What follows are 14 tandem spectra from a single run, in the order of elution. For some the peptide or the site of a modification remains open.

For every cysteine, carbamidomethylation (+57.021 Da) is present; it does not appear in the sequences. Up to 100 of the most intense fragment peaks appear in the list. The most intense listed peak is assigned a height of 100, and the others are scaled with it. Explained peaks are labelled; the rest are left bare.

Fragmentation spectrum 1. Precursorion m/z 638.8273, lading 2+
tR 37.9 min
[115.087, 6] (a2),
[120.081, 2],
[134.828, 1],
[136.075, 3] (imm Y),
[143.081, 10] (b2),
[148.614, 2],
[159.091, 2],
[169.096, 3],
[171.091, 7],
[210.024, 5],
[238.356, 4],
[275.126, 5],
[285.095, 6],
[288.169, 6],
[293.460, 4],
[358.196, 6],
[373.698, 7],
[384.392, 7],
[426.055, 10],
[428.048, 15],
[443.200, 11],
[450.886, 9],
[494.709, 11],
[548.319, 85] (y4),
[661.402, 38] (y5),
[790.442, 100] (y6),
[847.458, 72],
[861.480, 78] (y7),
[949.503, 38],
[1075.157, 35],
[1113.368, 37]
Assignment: AAADSAELPLYR
Match probability: 90%

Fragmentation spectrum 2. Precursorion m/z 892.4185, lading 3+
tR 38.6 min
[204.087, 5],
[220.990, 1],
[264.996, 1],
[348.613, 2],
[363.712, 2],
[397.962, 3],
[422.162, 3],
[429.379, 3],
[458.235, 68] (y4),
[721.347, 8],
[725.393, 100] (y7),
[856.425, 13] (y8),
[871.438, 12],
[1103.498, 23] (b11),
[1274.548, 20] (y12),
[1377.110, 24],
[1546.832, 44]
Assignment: ATHYSLGTGNTIANGNCSMPAVPADR
Match probability: 60%

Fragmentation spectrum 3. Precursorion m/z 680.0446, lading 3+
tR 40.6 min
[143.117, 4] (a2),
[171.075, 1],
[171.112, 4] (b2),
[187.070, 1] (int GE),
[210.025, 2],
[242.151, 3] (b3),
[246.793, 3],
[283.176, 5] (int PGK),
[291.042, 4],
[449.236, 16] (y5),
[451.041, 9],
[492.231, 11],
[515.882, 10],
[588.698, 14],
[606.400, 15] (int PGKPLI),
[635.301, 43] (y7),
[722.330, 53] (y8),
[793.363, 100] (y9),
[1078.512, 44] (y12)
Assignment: AVAPGKPLIIGEVASGETGGSK
Match probability: 90%

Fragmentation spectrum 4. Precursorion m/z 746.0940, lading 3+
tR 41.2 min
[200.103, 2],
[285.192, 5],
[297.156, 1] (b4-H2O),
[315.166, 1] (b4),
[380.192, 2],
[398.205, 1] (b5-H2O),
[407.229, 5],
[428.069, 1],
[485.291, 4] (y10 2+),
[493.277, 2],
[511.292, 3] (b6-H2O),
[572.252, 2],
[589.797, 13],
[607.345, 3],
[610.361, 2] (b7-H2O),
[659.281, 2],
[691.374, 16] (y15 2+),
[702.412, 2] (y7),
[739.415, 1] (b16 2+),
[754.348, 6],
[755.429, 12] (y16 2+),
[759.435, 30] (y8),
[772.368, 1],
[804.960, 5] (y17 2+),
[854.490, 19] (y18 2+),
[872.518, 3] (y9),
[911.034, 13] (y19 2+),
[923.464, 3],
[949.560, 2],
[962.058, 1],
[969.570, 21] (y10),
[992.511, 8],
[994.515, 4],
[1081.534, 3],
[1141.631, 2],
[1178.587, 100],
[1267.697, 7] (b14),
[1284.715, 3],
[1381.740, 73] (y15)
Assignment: GGVTTIVVKPGSGNPIGGQSVAIK
Match probability: 90%
Apparently also in the isolation window: AAGIPSACGVSIPYK/2 at m/z 745.89, with 200.103: b3, 407.229: y3, 607.345: y5, 923.464: y8, 1081.534: y10, 1178.587: y11

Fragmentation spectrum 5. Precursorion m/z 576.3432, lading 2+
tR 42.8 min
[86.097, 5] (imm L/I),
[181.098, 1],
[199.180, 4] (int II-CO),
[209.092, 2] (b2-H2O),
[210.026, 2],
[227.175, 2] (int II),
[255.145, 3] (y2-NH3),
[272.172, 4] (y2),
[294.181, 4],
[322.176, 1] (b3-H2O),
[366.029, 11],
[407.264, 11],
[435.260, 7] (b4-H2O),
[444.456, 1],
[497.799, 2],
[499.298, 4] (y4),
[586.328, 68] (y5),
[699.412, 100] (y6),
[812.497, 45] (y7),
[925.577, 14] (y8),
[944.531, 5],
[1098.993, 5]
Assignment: EPIIISNIPR
Match probability: 99%

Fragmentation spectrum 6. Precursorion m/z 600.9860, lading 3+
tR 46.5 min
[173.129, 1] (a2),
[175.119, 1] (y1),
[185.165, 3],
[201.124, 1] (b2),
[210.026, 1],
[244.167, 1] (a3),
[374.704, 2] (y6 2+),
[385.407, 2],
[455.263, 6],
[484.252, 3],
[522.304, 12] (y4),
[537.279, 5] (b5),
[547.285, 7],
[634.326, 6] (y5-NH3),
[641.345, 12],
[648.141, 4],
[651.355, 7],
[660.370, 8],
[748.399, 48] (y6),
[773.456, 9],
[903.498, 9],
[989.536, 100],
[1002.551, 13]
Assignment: SIAQHIAFANPEYLAR
Match probability: 90%

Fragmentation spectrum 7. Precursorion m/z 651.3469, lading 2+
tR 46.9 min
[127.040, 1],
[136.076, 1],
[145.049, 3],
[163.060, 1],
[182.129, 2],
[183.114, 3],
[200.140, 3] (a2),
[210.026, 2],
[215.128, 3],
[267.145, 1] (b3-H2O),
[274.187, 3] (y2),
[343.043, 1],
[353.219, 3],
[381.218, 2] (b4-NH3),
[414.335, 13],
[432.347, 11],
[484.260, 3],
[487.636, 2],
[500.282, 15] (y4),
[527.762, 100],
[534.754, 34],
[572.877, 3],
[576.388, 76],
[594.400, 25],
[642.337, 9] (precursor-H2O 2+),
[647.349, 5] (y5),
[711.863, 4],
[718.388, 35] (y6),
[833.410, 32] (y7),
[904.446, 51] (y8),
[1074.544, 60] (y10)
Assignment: QVGLADAFPEVR
Match probability: 99%

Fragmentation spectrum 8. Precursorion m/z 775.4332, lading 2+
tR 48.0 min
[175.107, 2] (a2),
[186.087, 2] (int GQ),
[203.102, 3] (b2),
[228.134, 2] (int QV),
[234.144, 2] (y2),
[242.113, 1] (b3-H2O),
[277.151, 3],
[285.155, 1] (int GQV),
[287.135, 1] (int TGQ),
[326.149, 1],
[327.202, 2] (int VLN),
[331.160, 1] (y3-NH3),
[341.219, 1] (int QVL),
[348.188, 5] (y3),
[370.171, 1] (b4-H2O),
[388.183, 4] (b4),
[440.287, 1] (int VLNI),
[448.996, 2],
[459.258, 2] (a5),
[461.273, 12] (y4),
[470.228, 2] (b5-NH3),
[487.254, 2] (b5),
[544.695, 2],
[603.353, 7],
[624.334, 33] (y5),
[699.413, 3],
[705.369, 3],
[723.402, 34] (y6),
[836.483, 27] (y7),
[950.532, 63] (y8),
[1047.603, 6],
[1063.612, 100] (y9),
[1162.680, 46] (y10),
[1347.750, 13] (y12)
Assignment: TTGQVLNIVYLNSK
Match probability: 99%

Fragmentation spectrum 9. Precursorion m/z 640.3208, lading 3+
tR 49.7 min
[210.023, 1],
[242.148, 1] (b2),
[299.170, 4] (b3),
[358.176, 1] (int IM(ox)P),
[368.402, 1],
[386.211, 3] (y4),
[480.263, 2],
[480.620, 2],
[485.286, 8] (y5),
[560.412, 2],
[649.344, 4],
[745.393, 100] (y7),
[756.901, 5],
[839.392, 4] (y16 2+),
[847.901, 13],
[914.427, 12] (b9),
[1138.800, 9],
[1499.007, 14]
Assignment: IQGLWGGSDIM(ox)PYVGRPG
Match probability: 90%

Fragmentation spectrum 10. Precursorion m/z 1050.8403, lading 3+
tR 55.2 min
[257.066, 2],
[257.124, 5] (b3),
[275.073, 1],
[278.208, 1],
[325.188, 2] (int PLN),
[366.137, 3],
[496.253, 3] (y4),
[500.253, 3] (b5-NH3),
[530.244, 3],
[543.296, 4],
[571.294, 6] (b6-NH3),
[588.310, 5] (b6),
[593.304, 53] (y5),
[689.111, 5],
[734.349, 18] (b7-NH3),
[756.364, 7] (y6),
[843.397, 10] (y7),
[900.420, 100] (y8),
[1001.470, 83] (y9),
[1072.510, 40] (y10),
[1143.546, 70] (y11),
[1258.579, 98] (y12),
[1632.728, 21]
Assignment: ANALFAYPLNEATGSTTAVDAATGSYPGTYR
Match probability: 90%

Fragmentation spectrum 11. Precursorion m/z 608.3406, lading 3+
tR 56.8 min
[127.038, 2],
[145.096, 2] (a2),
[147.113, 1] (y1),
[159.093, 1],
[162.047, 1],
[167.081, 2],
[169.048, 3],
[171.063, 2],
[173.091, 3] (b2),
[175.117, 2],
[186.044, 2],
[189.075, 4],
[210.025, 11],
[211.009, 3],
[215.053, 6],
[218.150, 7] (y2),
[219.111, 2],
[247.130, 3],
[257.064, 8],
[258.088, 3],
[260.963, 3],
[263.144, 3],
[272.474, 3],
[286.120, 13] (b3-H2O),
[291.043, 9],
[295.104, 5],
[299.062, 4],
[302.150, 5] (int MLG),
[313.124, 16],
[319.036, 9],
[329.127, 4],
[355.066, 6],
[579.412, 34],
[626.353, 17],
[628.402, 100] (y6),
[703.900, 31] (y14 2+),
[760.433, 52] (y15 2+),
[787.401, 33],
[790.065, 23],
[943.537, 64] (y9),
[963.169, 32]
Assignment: ATMLGVLGHDSIPSLLAK
Match probability: 90%

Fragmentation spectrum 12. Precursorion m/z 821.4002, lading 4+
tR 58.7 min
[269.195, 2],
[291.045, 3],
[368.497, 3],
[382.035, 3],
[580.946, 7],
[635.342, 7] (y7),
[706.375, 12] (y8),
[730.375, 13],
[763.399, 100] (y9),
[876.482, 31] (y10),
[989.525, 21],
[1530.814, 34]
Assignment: DSGDTTTDIASQSATSLIADGNTAIIGAASSGVSK
Match probability: 60%

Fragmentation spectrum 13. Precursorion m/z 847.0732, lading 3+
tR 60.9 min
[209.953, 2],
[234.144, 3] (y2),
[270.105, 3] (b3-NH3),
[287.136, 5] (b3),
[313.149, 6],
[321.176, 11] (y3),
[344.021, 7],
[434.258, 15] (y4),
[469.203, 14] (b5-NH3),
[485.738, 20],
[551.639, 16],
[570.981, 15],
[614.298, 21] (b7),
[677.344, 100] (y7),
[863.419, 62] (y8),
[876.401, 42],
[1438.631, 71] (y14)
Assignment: QSAAQAGFNLIDSNSATWGADLSSK
Match probability: 90%

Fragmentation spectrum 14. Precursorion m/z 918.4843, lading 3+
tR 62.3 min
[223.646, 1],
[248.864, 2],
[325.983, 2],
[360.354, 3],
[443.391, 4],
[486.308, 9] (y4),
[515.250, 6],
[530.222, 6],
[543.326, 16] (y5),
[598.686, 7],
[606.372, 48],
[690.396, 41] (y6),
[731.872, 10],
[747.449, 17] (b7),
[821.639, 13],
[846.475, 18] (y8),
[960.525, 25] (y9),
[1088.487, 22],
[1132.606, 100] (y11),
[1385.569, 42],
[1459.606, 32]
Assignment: ALIHALQLEM(ox)GIDEATANGVFGPLTR
Match probability: 90%

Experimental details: The sample comes from Clavibacter nebraskensis NCPPB 2581. Secretomes of a highly aggressive and a weakly aggressive Clavibacter nebraskensis strain were compared after growth in host (corn) and non-host (tomato) xylem sap. The design crosses two strains with two xylem sap media, with biological replicates, analysed by bottom-up proteomics. The sample: material: bacterial secretome; strain: DOAB232 (weakly aggressive); medium: tomato xylem sap (non-host). Proteins were digested with trypsin. The mass spectrometer was Q Exactive.